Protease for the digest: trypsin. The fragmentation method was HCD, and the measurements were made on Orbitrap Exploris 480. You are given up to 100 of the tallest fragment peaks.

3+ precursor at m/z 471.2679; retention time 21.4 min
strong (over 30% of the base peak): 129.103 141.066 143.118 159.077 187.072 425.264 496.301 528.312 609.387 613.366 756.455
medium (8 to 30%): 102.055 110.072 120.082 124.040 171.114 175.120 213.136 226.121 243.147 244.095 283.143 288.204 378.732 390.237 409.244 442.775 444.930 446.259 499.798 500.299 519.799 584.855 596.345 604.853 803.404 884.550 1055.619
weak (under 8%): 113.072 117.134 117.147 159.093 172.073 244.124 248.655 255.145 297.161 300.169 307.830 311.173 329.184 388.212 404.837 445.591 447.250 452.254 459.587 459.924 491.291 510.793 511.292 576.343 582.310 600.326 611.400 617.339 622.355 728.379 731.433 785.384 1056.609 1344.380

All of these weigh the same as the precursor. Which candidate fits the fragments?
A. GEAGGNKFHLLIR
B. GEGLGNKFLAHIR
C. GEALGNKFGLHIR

Pick B, GEGLGNKFLAHIR.

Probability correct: 99%
Assigned peaks:
102.06  imm. E
110.07  imm. H
120.08  imm. F
143.12  int. GL-CO
159.08  a_2
171.11  int. GL
172.07  int. GN
175.12  y_1
187.07  b_2
213.14  y_3 2+
243.15  int. NK
244.10  b_3
248.66  y_4 2+
288.20  y_2
300.17  int. GNK
378.73  y_6 2+
390.24  y_10 3+
409.24  y_11 3+
425.26  y_3
442.78  y_7 2+
491.29  y_8-NH3 2+
496.30  y_4
499.80  y_8 2+
500.30  y_8 2+ isotope
519.80  y_9-NH3 2+
528.31  y_9 2+
576.34  y_10-NH3 2+
584.86  y_10 2+
604.85  y_11-NH3 2+
609.39  y_5
613.37  y_11 2+
756.46  y_6
803.40  b_8
884.55  y_7
1055.62  y_9